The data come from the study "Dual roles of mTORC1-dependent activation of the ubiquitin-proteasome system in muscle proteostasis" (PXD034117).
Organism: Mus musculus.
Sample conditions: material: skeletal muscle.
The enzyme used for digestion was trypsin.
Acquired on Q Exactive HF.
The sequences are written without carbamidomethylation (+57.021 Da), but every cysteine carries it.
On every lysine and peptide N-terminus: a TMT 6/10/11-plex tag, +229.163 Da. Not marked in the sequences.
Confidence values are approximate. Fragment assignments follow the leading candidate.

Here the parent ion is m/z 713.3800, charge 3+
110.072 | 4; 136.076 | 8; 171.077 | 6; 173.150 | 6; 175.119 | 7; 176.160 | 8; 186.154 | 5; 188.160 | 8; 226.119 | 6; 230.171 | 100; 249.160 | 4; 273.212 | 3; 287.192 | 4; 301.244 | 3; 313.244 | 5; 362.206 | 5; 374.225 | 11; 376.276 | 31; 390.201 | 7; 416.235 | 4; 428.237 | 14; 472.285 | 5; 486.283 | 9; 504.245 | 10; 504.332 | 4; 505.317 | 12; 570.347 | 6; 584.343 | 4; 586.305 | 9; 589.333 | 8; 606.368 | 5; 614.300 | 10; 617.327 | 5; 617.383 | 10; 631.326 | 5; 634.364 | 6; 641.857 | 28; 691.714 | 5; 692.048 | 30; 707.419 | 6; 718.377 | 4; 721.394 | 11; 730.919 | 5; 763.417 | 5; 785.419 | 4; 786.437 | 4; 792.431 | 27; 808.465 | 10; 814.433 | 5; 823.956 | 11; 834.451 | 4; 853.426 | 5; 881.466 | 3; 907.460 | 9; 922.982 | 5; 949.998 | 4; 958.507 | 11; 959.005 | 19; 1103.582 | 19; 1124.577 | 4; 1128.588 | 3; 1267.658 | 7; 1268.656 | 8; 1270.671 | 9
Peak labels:
ion	m/z
y1 +K	376.28
y2 +E	505.32
y3 +E	634.36
y4 +S	721.39
y5 +A	792.43
y6 +D	907.46
y8 +PV	1103.58
y9(2+) +K	730.92
y11(2+) +GE	823.96
y12(2+) +D	881.47
y10-18(2+)	786.44
b2-64	428.24
b4-64	614.30
p-64(3+)	692.05
intact tag	230.17
Suggested sequence: M[+15.9949]DGEKPVDASEEK
Certainty: very strong, 99%
Other contenders: none
Molecular formula: C82[13C]12H155N18[15N]3O32S | Monoisotopic mass: 2137.1181 Da | Mass error: +0.0 ppm | Backbone bonds with an ion: 10 of 12 | Species: Mus musculus | Observed mass: 2137.118 Da | Order taken from the database: G3-E4, P6-V7